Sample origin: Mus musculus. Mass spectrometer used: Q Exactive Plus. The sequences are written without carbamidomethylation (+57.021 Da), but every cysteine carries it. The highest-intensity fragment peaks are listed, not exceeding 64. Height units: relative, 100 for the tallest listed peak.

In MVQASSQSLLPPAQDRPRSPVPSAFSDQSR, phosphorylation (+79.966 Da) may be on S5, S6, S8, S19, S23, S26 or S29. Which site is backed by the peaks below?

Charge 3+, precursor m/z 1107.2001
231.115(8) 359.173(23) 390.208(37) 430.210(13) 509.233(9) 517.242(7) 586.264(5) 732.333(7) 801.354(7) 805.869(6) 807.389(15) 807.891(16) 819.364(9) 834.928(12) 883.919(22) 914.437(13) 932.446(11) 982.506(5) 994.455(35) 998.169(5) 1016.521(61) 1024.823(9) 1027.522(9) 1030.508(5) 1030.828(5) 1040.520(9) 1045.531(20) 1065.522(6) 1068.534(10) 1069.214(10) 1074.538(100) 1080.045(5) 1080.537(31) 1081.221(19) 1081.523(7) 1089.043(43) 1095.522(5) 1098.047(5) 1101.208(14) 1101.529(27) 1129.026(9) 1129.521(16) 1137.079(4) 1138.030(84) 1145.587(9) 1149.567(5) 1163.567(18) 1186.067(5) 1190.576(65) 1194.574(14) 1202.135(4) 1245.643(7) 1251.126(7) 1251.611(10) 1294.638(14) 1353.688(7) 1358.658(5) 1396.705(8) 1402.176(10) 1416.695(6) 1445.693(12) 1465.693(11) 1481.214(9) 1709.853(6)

The ions y9 at 994.455 and y11 at 1190.576 fit S19 and not S23. The assignment to S19 agrees with y9 at 994.455 and y11 at 1190.576, while the assignment to S26 does not. The ion evidence from y3 at 390.208, y9 at 994.455 and y11 at 1190.576 matches a modified S19 and not a modification on S29. S19 is the site: MVQASSQSLLPPAQDRPRS(+79.97)PVPSAFSDQSR.

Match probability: 99%
Interpreted peaks: b2 (231.115), b3 (359.173), y3 (390.208), b4 (430.210), int(PPAQD) (509.233), b5 (517.242), b6-18 (586.264), b7 (732.333), b8-18 (801.354), y14^2 (805.869), b8 (819.364), y15-98^2 (834.928), y15^2 (883.919), b9-18 (914.437), b9 (932.446), y9 (994.455), b19-98^2 (1016.521), b10-18 (1027.522), y28^3 (1030.508), y28^3 isotope (1030.828), y19-98^2 (1040.520), b10 (1045.531), prec-98^3 (1074.538), y20-98^2 (1089.043), prec-17^3 (1101.529), y20-18^2 (1129.026), y20-17^2 (1129.521), y20^2 (1138.030), y21-98^2 (1145.587), b21^2 (1163.567), y21-17^2 (1186.067), y11 (1190.576), y21^2 (1194.574), y22-98^2 (1202.135), y23-98^2 (1245.643), y23^2 (1294.638), y24^2 (1358.658), y26-98^2 (1396.705), y25^2 (1402.176), b27-98^2 (1416.695), y26^2 (1445.693), b27^2 (1465.693), y27^2 (1481.214), b16 (1709.853)